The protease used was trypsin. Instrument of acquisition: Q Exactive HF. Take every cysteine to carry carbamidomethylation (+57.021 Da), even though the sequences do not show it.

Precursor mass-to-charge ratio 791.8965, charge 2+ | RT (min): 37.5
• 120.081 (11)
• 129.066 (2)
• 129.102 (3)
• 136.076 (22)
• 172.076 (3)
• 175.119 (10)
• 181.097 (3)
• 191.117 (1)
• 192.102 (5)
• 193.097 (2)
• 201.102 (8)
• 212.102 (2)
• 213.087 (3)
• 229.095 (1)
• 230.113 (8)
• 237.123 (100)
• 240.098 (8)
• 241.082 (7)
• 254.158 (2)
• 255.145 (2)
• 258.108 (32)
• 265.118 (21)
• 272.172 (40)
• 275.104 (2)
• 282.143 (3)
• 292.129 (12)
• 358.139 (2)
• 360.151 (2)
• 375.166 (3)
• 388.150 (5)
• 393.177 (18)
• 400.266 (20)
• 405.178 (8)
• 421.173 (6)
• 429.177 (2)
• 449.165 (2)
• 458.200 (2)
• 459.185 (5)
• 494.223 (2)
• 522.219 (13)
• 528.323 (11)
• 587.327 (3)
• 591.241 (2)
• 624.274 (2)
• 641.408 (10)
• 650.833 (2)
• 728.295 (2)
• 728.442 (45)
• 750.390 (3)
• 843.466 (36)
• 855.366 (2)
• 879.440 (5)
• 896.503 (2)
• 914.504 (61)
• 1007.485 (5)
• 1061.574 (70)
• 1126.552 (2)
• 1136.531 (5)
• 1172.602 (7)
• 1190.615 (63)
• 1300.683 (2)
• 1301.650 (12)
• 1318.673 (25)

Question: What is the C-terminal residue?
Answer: Arginine, written R.

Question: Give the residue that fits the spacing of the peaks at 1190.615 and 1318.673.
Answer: A difference of 128.058 is observed; it matches glutamine (Q), residue mass 128.059.

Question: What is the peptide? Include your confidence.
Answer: TYQEFADSLQKPR 99%

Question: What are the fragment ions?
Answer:
237.12: a(2)
1061.57: y(9)
1190.62: y(10)
914.50: y(8)
728.44: y(6)
272.17: y(2)
843.47: y(7)
258.11: int QE
1318.67: y(11)
136.08: Imm-Y
265.12: b(2)
400.27: y(3)
393.18: b(3)
522.22: b(4)
1301.65: y(11)-NH3
292.13: int YQ
120.08: Imm-F
528.32: y(4)
175.12: y(1)
641.41: y(5)
240.10: int QE-H2O
230.11: int QE-CO
405.18: int QEF
1172.60: y(10)-H2O
421.17: int YQE
375.17: b(3)-H2O
255.15: y(2)-NH3
650.83: y(11)-H2O++
494.22: a(4)

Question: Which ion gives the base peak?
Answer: The ion at m/z 237.123 is a(2), corresponding to the first 2 residues (TY), charge 1+, minus CO.

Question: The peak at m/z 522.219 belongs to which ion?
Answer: m/z 522.219 = b(4); the first 4 residues (TYQE), charge 1+.

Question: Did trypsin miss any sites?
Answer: No.